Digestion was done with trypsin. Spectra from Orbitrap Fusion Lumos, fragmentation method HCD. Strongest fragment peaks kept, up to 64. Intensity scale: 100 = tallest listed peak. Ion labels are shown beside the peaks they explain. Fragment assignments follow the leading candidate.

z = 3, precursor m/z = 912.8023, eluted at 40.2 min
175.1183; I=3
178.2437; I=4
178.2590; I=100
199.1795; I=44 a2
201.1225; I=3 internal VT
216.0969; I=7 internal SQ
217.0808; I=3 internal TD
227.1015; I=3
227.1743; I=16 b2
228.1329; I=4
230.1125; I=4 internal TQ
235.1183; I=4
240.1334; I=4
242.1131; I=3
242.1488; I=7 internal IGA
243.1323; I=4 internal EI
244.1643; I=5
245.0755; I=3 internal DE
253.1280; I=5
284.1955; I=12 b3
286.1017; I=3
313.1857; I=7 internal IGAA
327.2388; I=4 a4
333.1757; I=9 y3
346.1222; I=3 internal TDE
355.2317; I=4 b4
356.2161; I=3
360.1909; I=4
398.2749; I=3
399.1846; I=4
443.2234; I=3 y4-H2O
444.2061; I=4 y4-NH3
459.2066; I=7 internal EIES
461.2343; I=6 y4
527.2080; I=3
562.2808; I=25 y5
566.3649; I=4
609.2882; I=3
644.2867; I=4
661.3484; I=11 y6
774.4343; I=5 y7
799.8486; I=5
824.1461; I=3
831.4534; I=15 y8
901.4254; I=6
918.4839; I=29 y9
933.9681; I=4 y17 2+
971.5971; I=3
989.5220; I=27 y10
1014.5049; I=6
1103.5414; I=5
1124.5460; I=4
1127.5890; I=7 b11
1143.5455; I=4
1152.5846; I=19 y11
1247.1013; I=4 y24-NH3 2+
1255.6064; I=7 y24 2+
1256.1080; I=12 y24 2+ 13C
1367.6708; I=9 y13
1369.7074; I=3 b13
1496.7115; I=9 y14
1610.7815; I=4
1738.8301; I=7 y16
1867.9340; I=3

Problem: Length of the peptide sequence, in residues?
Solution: Peptide length = 26 residues.

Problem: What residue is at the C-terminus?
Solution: K (lysine).

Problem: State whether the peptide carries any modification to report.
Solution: No modifications to list.

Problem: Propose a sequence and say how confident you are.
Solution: IIGAATDEVKEIESQYASGLVTQGEK [firm]

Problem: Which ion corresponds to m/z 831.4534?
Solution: Ion y8 is the peak at m/z 831.4534: the last 8 residues (GLVTQGEK), charge 1+.